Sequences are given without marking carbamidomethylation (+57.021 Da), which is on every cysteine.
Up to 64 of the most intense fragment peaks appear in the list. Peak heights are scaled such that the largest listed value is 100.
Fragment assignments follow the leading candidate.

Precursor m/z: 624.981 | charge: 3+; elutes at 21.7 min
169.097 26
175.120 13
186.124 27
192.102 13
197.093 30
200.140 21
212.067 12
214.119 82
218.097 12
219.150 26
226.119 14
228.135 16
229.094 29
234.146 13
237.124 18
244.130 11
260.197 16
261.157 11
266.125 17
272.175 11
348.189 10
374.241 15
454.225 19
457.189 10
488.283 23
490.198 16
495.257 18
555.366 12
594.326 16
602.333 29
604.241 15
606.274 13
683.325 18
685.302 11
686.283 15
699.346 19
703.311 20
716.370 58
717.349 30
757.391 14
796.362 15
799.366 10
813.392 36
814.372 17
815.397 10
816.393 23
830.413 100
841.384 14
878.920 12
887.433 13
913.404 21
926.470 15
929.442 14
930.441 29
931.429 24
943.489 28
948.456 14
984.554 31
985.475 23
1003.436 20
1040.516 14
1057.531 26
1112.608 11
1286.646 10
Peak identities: y2 at 260.20, y3 at 374.24, y4 at 488.28, y5 at 602.33, y6 at 716.37, y7 at 830.41, y8 at 943.49, y9 at 1057.53, y15++ at 887.43, b2 at 214.12, b6 at 703.31, b7 at 816.39, b8 at 930.44, y6-NH3 at 699.35, y7-NH3 at 813.39, y8-NH3 at 926.47, y9-NH3 at 1040.52, y15-NH3++ at 878.92, b2-NH3 at 197.09, b6-H2O at 685.30, b6-NH3 at 686.28, b7-NH3 at 799.37, b8-NH3 at 913.40, a2 at 186.12, int IN-CO at 200.14, int IN at 228.14, int NN at 229.09, int DK at 244.13, int MDKD at 490.20
Match: VNMDKDINLNNNNNIK
Estimated confidence: 99%
Mods: none; Elemental formula: C76H129N25O28S; Share of listed intensity explained: 58%; Bond coverage: 11 of 15; Measured neutral mass: 1871.921 Da; Residues whose order the peaks leave open: M3-D6, I15-K16
Likely also present: YTNNYVFNSK (2+, m/z 625.30): y2 at 234.15, y3 at 348.19, y4 at 495.26, y5 at 594.33, y6 at 757.39, y8 at 985.48

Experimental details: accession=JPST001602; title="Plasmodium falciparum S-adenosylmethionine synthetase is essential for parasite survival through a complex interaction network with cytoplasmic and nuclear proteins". Sample conditions: organism: Plasmodium falciparum; strain: NF54; extract: streptavidin pull-down of biotinylated proteins; method: nanoLC-MS/MS Orbitrap Exploris 480 DDA positive mode. Digestion enzyme: trypsin. The fragmentation method was HCD.